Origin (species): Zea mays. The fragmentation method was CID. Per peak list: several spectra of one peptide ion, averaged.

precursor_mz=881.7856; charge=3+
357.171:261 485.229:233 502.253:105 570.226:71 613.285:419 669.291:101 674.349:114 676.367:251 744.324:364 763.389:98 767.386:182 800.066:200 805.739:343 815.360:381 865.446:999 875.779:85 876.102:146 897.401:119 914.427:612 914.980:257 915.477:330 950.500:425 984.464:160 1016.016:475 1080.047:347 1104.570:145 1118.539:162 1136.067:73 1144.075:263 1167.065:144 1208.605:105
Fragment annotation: 676.367 y6, 1104.570 y10, 674.349 y12++, 767.386 y13++, 865.446 y15++, 914.980 y16++, 950.500 y17++, 1016.016 y18++, 1080.047 y19++, 1144.075 y20++, 805.739 y21+++, 357.171 b3, 485.229 b4, 613.285 b5, 744.324 b6, 815.360 b7, 914.427 b8, 897.401 b8-NH3, 876.102 precursor-NH3+++, 502.253 int(PGYIA), 915.477 y16++ 13C
Top candidate: DIQQQMAVPVWDKPMSLPGYIAR
Estimated confidence: fairly confident, 90%
Not ruled out: none close
Molecular formula: C119H187N31O33S2
Explained intensity: 85%
Protein's organism: Zea mays